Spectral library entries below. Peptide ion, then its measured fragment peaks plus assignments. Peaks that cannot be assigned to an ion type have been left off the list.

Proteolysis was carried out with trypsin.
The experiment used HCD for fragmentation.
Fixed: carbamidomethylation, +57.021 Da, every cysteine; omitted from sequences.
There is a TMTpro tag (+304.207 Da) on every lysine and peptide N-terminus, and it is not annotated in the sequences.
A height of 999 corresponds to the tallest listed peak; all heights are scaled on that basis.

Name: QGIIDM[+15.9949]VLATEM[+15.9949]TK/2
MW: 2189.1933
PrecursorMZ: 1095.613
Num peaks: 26
305.21 610 whole tag
405.28 117 a1
433.27 418 b1
451.32 999 y1
490.29 309 b2
552.37 242 y2
575.38 291 a3
603.38 569 b3
635.40 284 y3-CH4SO
688.47 111 a4
699.40 183 y3
716.47 398 b4
764.45 111 y4-CH4SO
828.45 130 y4
831.49 676 b5
865.49 282 y5-CH4SO
914.52 195 b6-CH4SO
929.49 156 y5
936.54 339 y6-CH4SO
978.53 172 b6
1000.53 132 y6
1077.59 189 b7
1113.62 174 y7
1126.67 238 b8-CH4SO
1197.72 155 b9-CH4SO
1410.75 115 y10-CH4SO
Confidence in the match: high

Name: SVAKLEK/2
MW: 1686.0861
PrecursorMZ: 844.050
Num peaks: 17
305.21 849 whole tag
364.25 125 a1
392.25 832 b1
451.32 999 y1
491.32 453 b2
562.35 398 b3
580.36 482 y2
598.90 184 y5^2
618.89 194 b6^2
693.45 467 y3
835.04 253 precursor-H2O^2
994.66 908 b4
1107.74 597 b5
1125.75 274 y4
1196.79 392 y5
1236.78 756 b6
1295.86 204 y6
Confidence in the match: very high